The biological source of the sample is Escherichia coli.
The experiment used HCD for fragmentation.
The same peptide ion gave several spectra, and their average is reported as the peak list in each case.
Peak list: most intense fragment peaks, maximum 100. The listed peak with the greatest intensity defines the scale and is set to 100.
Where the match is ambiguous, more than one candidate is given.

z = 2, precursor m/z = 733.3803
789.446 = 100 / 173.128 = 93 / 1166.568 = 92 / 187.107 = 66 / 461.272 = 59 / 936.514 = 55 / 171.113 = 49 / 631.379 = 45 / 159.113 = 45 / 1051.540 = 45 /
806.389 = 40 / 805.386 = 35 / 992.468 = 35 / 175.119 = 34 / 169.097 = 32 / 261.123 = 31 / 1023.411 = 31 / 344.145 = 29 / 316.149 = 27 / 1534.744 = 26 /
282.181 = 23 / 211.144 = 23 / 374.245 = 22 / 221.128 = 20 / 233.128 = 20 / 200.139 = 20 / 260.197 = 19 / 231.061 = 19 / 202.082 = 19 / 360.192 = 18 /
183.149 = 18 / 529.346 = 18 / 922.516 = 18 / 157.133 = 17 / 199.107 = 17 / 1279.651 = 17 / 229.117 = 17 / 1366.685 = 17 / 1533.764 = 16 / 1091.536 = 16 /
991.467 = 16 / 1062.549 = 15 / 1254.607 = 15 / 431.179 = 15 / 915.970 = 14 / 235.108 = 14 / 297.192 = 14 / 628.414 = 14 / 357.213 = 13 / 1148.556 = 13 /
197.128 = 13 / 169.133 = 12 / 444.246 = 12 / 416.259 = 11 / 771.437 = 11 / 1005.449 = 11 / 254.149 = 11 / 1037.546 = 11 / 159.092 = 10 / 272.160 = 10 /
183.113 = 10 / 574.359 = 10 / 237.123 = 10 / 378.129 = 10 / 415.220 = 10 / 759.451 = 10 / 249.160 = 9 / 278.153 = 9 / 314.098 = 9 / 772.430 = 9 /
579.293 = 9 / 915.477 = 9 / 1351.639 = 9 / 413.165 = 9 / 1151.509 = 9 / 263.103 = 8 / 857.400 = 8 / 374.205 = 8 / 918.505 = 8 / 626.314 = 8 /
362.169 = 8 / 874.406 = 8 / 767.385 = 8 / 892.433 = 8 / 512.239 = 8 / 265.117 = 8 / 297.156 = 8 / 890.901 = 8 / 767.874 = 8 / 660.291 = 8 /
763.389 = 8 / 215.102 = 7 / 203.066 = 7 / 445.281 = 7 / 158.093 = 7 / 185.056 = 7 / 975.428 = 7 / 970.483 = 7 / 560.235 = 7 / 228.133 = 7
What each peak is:
260.20	y2 +LK
461.27	y4 +SN
574.36	y5 +L
631.38	y6 +G
789.45	y8 +GT
936.51	y9 +F
1051.54	y10 +D
1166.57	y11 +D
1279.65	y12 +I
1366.69	y13 +S
187.11	b2 +VS
415.22	b4 +ID
357.21	y3-NH3
444.25	y4-NH3
771.44	y8-H2O
918.51	y9-H2O
1148.56	y11-H2O
169.10	b2-H2O
282.18	b3-H2O
512.24	b5-H2O
159.11	a2
254.15	TGL-H2O internal
272.16	TGL internal
316.15	SID internal
344.15	IDD internal
378.13	DDF internal
431.18	SIDD internal
772.43	y8-H2O 13C
Likeliest peptide: VSIDDFGTGLSNLK, probability 99%
Molecular formula: C64H104N16O23
Calculated mass: 1464.7460 Da
Backbone bonds with an ion: 10 of 13
Order not fixed by the main ion series: G7-T8, S11-N12, L13-K14